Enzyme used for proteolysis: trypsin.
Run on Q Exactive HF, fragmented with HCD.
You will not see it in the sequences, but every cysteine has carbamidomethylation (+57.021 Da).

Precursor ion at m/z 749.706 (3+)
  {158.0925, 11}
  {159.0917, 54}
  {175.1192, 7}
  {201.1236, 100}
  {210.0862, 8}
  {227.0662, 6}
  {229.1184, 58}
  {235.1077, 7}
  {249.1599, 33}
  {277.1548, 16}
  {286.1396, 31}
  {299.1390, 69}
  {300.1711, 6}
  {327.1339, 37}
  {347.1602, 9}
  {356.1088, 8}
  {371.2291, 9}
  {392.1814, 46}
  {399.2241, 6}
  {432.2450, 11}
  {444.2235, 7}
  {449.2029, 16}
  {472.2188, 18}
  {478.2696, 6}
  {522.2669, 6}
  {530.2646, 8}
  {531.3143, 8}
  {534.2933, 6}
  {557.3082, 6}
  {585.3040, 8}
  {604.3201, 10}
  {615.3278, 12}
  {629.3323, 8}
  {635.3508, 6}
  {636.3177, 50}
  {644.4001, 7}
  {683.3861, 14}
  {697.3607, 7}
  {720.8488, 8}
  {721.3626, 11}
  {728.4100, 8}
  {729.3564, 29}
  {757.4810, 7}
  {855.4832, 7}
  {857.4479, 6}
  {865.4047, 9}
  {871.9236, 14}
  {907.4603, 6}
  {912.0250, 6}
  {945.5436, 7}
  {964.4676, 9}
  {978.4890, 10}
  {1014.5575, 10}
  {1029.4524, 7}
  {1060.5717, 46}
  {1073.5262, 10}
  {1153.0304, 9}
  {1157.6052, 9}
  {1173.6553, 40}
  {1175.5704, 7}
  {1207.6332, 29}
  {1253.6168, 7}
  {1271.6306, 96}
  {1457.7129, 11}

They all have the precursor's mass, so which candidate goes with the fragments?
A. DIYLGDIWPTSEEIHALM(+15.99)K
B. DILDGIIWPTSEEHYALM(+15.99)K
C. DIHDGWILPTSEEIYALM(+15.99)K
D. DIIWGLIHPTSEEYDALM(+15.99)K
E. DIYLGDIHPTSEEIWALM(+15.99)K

Pick A, DIYLGDIWPTSEEIHALM(+15.99)K.

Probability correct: 0.99
Peak assignments: a2 (201.1236); y11 (1271.6306); b2 (229.1184); immonium W (159.0917); y11^2 (636.3177); b3 (392.1814); internal IY-CO (249.1599); internal LGD (286.1396); y11-CH4SO (1207.6332); y12^2 (729.3564); internal GDIW (472.2188); internal YLGD (449.2029); internal IY (277.1548); y15^2 (871.9236); y5 (615.3278); y12 (1457.7129); b9 (1073.5262); y11-CH4SO^2 (604.3201); y12-NH3^2 (720.8488); y6 (728.4100); y12-CH4SO^2 (697.3607); y11-H2O (1253.6168); internal IW (300.1711); y4 (478.2696); y7 (857.4479); internal LGDI (399.2241)